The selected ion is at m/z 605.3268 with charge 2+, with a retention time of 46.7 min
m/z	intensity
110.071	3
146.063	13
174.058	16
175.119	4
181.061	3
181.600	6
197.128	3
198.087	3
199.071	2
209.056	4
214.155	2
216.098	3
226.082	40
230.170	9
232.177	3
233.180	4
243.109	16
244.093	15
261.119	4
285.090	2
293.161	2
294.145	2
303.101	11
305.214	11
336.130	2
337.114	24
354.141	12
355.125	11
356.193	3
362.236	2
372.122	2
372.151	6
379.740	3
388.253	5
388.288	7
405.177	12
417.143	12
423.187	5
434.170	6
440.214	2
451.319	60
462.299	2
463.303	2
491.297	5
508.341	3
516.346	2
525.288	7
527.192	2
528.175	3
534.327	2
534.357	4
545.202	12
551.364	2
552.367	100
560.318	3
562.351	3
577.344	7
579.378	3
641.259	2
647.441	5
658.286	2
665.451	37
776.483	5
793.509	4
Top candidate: (ac)-MENQLTK(tmtpro)
Confidence: near certain, 99%
Chemical formula: C45[13C]7H89N11[15N]2O17S
Precursor error: -0.4 ppm
Cleavages seen: 6 of 6
From protein: Peroxisomal carnitine O-octanoyltransferase (Crot, Q9DC50)
Organism: Mus musculus
Precursor neutral mass: 1208.639 Da
Order not shown by the fragments: none
Fragment ions:
110.071	3	?
146.063	13	a1+
174.058	16	b1+
175.119	4	?
181.061	3	?
181.600	6	?
197.128	3	?
198.087	3	?
199.071	2	?
209.056	4	?
214.155	2	?
216.098	3	int EN-CO
226.082	40	int EN-H2O
230.170	9	?
232.177	3	?
233.180	4	?
243.109	16	int NQ
244.093	15	int EN
261.119	4	?
285.090	2	b2-H2O+
293.161	2	?
294.145	2	?
303.101	11	b2+
305.214	11	intact tag
336.130	2	?
337.114	24	?
354.141	12	int ENQ-H2O
355.125	11	?
356.193	3	int NQL
362.236	2	?
372.122	2	?
372.151	6	int ENQ
379.740	3	?
388.253	5	y4-H2O++
388.288	7	?
405.177	12	?
417.143	12	b3+
423.187	5	?
434.170	6	?
440.214	2	?
451.319	60	y1+
462.299	2	?
463.303	2	?
491.297	5	?
508.341	3	?
516.346	2	?
525.288	7	?
527.192	2	b4-H2O+
528.175	3	b4-NH3+
534.327	2	?
534.357	4	y2-H2O+
545.202	12	b4+
551.364	2	?
552.367	100	y2+
560.318	3	?
562.351	3	?
577.344	7	?
579.378	3	?
641.259	2	b5-NH3+
647.441	5	y3-H2O+
658.286	2	b5+
665.451	37	y3+
776.483	5	y4-NH3+
793.509	4	y4+

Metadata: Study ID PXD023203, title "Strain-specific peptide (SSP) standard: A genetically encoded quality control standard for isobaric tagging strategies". The sample was obtained from Mus musculus. Sample details: material: liver; mixed channels: liver from 8 mouse strains (129S1/SvImJ, A/J, C57BL/6J, CAST/EiJ, NOD/ShiLtJ, NZO/HlLtJ, PWK/PhJ, WSB/EiJ). For digestion, trypsin was used. Note that the data were acquired on Orbitrap Eclipse with HCD fragmentation.